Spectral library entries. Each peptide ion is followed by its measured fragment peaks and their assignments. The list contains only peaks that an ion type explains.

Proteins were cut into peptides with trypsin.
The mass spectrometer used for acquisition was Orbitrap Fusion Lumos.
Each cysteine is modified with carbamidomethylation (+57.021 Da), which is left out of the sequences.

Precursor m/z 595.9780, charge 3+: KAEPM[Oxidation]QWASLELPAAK
129.1020 (148) [y1-H2O]
159.0913 (583) [immonium W]
201.1225 (82) [y2-NH3]
218.1495 (140) [y2]
240.1341 (124) [int. PAA]
243.1342 (61) [int. LE]
245.0958 (91) [int. PM[Oxidation]]
329.1810 (205) [b3]
373.1523 (127) [int. PM[Oxidation]Q]
386.2387 (999) [y4]
426.2352 (75) [b4]
499.3228 (258) [y5]
559.2323 (79) [int. PM[Oxidation]QW]
573.2692 (168) [b5]
610.3555 (69) [y6-H2O]
628.3648 (420) [y6]
637.3275 (82) [b6-CH4SO]
701.3271 (478) [b6]
741.4514 (164) [y7]
828.4802 (435) [y8]
859.4115 (174) [a7]
881.5074 (70) [y9-H2O]
887.4080 (212) [b7]
899.5198 (326) [y9]
958.4430 (146) [b8]
1027.4644 (86) [b9-H2O]
1045.4834 (71) [b9]
Confidence in the match: 0.99

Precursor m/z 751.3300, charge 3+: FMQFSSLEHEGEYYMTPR
101.0708 (184) [immonium Q]
104.0527 (89) [immonium M]
110.0711 (156) [immonium H]
120.0806 (448) [immonium F]
136.0754 (130) [immonium Y]
251.1206 (775) [a2]
255.1449 (110) [y2-NH3]
260.1060 (124) [int. MQ]
267.1086 (169) [int. EH]
272.1715 (157) [y2]
279.1157 (135) [b2]
373.2190 (135) [y3]
407.1754 (140) [b3]
504.2589 (176) [y4]
667.3215 (255) [y5]
830.3827 (333) [y6]
959.4240 (142) [y7]
1016.4448 (890) [y8]
1145.4888 (721) [y9]
1282.5485 (999) [y10]
1393.5760 (128) [y11-H2O]
1411.5919 (339) [y11]
1524.6678 (129) [y12]
1611.7074 (217) [y13]
1680.7277 (98) [y14-H2O]
1698.7385 (429) [y14]
1827.7935 (115) [y15-H2O]
1845.8048 (511) [y15]
1955.8549 (126) [y16-H2O]
1956.8423 (598) [y16-NH3]
1973.8684 (154) [y16]
Confidence in the match: 0.99